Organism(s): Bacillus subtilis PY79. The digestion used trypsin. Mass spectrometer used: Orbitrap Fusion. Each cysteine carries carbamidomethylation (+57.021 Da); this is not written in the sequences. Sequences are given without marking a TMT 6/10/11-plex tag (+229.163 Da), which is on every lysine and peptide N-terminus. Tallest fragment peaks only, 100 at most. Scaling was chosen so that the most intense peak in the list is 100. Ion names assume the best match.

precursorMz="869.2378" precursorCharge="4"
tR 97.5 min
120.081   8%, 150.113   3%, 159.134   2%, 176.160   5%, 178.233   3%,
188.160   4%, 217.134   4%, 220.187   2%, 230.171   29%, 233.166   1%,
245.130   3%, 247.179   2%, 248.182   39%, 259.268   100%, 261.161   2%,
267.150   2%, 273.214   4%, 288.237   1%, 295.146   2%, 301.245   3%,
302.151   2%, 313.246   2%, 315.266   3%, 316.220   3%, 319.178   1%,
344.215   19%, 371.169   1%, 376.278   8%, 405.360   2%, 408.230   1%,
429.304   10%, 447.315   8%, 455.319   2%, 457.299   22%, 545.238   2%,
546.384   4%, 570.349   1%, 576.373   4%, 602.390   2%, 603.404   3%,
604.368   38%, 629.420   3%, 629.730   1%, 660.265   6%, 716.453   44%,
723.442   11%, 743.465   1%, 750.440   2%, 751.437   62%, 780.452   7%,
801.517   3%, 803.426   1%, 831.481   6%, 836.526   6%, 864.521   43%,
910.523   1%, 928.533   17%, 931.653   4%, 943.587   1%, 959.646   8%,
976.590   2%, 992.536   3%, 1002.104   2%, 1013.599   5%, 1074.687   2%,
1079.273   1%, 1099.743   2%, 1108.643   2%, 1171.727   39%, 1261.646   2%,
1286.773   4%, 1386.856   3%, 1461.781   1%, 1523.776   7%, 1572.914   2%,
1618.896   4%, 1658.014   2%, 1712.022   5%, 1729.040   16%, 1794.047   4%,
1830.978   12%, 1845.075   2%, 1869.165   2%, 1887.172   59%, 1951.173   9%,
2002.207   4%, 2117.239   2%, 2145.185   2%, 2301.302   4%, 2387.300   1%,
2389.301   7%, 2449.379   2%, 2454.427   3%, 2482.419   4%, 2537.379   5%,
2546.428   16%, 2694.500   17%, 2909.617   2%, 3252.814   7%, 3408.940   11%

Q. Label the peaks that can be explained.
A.
120.081,immonium F
230.171,tag ion
302.151,PFG internal
316.220,a1
344.215,b1
376.278,y1
408.230,IFF internal
429.304,a2
447.315,y2
457.299,b2
545.238,PFGQD internal
546.384,y3
570.349,KPN(+0.98) internal
576.373,a3
602.390,PFK internal
604.368,b3
629.420,y4-CH4SO
660.265,PFGQDD internal
716.453,y5-CH4SO
723.442,a4
751.437,b4
780.452,y5
831.481,y6-CH4SO
836.526,a5
864.521,b5
928.533,y7-CH4SO
959.646,PFKK internal
992.536,y7
1108.643,b7
1171.727,PFKKPN(+0.98) internal
1523.776,b11
1887.172,y11-CH4SO
1951.173,y11
2002.207,y12-CH4SO
2117.239,y13-CH4SO
2449.379,y16-CH4SO
2454.427,a15
2482.419,b15
2546.428,y17-CH4SO
2694.500,b17

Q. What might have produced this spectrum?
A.
1. NIFFIPFGQDDPFKKPN(+0.98)SM(+15.99)VAK (0.98)

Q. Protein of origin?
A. Dipicolinate synthase subunit B (dpaB, Q04810), residues 150 to 171.

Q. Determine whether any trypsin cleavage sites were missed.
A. 1 missed: after K14.

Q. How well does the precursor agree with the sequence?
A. Calculation gives m/z 869.2383, hence an error of -0.6 ppm.